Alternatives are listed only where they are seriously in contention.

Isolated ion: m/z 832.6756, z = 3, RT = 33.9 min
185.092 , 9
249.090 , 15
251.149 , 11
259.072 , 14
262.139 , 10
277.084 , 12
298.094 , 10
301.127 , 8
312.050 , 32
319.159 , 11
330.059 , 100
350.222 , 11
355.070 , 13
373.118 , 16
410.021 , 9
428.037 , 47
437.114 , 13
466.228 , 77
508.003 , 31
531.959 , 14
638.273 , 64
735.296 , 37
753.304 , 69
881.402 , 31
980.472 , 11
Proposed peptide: M(+15.99)EC(+57.02)C(+57.02)GVC(+57.02)HTDLHVKN(+0.98)GDFGDK, probability 90%
Modified residues: oxidation on M1, carbamidomethylation on C3, carbamidomethylation on C4, carbamidomethylation on C7 and deamidation on N15 | Chemical formula: C100H154N30O37S4 | Share of listed intensity explained: 59% | Order not shown by the fragments: M1-E2, C4-H12, G16-D17, D20-K21
Peak labels:
mz,ion
466.228,y4
753.304,y7
638.273,y6
735.296,y7-H2O
881.402,y8
373.118,b3-CH4SO
249.090,a2
259.072,b2-H2O
437.114,b3
277.084,b2
980.472,y9
319.159,y3
251.149,internal LH
298.094,internal C(+57.02)H
262.139,y2

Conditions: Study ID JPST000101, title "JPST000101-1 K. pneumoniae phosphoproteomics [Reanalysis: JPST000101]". The sample originates from Klebsiella pneumoniae. Sample details: extract: phosphopeptide enrichment. The protease used was trypsin. Which instrument? TripleTOF 5600.